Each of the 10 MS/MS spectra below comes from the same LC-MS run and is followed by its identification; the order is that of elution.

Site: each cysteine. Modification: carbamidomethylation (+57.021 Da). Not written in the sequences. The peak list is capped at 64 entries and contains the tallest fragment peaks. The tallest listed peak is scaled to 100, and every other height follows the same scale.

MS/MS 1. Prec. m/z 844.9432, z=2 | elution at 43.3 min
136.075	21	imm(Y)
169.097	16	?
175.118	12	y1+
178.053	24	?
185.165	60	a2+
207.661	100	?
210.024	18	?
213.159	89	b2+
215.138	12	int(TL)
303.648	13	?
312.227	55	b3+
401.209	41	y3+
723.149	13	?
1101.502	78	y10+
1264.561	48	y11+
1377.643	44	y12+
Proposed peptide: IVVLYGNGETLEPER (probable)
Modifications: none | Protein match: Cell division FtsK/SpoIIIE (RAM_45890, A0A9R0P770) | Position in protein: 268-282 | Organism: Amycolatopsis mediterranei

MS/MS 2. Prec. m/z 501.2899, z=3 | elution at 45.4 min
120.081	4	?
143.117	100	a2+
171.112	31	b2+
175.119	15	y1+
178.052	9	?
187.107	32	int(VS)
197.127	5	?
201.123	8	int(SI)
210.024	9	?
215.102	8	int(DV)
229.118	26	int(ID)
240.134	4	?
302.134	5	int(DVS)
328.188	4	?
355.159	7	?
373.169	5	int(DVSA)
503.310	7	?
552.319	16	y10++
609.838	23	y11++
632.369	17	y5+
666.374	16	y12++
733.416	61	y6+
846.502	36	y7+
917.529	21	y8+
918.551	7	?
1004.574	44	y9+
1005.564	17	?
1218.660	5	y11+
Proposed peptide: AVIDVSALTESIKR (secure)
Modifications: none | Protein match: Beta sliding clamp (RAM_00010, A0A9R0NQ05) | Position in protein: 261-274 | Organism: Amycolatopsis mediterranei

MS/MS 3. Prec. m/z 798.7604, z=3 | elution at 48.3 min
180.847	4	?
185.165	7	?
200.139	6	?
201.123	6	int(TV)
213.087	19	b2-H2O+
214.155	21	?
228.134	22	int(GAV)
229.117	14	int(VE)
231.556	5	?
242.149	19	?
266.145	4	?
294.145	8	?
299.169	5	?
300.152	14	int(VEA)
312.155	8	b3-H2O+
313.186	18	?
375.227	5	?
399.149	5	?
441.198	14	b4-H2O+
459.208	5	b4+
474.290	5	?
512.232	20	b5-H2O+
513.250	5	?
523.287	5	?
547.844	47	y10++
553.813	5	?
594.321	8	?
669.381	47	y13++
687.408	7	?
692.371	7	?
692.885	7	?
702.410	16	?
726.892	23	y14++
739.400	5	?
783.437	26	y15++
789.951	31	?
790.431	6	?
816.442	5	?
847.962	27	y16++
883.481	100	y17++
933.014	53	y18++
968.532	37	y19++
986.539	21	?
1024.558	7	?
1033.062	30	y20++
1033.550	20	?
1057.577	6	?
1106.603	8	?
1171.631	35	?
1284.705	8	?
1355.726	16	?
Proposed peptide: ETVEAVAELDGADLRPGAVLVNR (probable)
Modifications: none | Protein match: Anion-transporting ATPase (RAM_45410, A0A9R0P726) | Position in protein: 213-235 | Organism: Amycolatopsis mediterranei
Probably co-isolated: QIAINAGLEGGVVVEK/2 at m/z 798.95, with b2+ 242.149, b3+ 313.186, y4+ 474.290, y8+ 816.442, y12+ 1171.631

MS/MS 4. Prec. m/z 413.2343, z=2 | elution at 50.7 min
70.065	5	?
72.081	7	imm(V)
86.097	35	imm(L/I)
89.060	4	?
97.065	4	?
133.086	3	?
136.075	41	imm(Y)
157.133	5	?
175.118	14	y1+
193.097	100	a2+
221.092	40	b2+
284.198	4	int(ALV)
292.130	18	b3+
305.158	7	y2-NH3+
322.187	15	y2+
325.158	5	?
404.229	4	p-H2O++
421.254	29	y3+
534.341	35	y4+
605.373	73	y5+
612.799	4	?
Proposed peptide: GYALVFR (secure)
Modifications: none | Protein match: Uncharacterized protein (RAM_26655, A0A9R0P038) | Position in protein: 2-8 | Organism: Amycolatopsis mediterranei

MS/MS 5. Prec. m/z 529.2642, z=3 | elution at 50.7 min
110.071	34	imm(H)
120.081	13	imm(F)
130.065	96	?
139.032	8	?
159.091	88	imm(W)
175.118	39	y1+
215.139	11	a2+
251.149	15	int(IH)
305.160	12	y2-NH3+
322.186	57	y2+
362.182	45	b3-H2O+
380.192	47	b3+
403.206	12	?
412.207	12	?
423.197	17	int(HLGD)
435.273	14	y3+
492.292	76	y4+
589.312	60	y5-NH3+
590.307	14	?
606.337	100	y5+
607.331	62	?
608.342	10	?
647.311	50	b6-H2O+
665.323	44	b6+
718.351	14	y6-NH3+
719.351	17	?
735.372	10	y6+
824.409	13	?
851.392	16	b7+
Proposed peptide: EIHLGDWENGLFR (secure)
Modifications: none | Protein match: Phosphoglycerate mutase (RAM_31260, A0A9R0P1P7) | Position in protein: 106-118 | Organism: Amycolatopsis mediterranei

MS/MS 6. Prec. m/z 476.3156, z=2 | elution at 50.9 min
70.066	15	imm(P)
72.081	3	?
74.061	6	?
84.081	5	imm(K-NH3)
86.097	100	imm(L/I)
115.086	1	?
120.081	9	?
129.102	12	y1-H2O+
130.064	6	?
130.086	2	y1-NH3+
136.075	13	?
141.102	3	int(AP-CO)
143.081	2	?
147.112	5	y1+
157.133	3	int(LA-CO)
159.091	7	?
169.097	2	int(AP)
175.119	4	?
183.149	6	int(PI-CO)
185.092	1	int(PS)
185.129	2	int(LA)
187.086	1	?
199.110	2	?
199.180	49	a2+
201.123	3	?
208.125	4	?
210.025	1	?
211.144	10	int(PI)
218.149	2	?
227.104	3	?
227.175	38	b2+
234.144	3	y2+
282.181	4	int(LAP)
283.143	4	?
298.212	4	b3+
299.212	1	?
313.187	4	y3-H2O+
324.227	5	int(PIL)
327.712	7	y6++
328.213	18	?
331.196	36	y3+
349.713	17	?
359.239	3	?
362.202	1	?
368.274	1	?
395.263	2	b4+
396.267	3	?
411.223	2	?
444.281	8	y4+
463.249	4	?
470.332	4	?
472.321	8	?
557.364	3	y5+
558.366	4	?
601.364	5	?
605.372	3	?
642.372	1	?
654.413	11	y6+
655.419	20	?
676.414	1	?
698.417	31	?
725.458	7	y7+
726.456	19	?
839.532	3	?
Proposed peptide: LLAPILPSK (secure)
Modifications: none | Protein match: 5-oxopent-3-ene-1,2,5-tricarboxylate decarboxylase (RAM_08625, A0A9R0U772) | Position in protein: 51-59 | Organism: Amycolatopsis mediterranei

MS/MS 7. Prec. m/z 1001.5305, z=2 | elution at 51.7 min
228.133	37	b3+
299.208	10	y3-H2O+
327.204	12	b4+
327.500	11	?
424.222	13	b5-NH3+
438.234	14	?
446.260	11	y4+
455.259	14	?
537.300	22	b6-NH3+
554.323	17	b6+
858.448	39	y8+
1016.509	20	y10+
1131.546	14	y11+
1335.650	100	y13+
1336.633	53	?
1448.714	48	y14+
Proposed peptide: VGAVNLIGFDASPSEVEGLK (probable)
Modifications: none | Protein match: Sugar ABC transporter periplasmic protein (RAM_08080, A0A9R0U6Z0) | Position in protein: 252-271 | Organism: Amycolatopsis mediterranei

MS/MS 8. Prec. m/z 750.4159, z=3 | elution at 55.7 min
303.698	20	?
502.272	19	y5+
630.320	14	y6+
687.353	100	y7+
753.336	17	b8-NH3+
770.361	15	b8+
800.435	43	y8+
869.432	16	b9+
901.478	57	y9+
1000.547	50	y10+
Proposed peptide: VANDAGELVGPLIVTIGQAAGQR (probable)
Modifications: none | Protein match: uroporphyrinogen-III C-methyltransferase (RAM_02475, A0A9R0NQX2) | Position in protein: 203-225 | Organism: Amycolatopsis mediterranei

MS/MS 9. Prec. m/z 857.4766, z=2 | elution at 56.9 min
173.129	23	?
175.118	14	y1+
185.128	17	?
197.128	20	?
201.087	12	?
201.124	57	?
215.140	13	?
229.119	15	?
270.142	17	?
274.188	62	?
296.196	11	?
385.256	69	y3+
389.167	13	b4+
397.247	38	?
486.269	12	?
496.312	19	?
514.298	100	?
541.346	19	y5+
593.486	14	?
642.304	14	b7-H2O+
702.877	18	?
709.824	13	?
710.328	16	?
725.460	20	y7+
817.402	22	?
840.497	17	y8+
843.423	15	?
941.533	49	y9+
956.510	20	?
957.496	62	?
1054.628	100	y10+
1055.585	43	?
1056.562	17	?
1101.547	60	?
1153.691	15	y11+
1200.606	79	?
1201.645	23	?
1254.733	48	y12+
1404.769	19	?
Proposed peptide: ATDTATVLTDAIGVPLR (secure)
Modifications: none | Protein match: phosphoglycerate mutase (2,3-diphosphoglycerate-dependent) (RAM_34335, A0A9R0P326) | Position in protein: 61-77 | Organism: Amycolatopsis mediterranei

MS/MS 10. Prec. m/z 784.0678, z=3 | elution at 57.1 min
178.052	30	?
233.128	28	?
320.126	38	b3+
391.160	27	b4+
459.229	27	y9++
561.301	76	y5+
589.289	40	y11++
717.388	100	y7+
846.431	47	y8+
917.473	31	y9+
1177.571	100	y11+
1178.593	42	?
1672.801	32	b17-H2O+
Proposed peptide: GFDAVIAVIGETPYAEGVGDLTR (probable)
Modifications: none | Protein match: Beta-glucosidase (RAM_38915, A0A9R0P4S3) | Position in protein: 516-538 | Organism: Amycolatopsis mediterranei

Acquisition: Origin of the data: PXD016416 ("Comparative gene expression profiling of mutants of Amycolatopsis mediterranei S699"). Sample organism: Amycolatopsis mediterranei S699. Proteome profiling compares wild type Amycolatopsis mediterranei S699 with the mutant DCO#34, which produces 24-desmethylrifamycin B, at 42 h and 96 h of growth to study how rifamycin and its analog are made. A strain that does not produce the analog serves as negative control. Recorded for this sample: material: cells. Peptides were produced with trypsin as the protease. MS used: Q Exactive.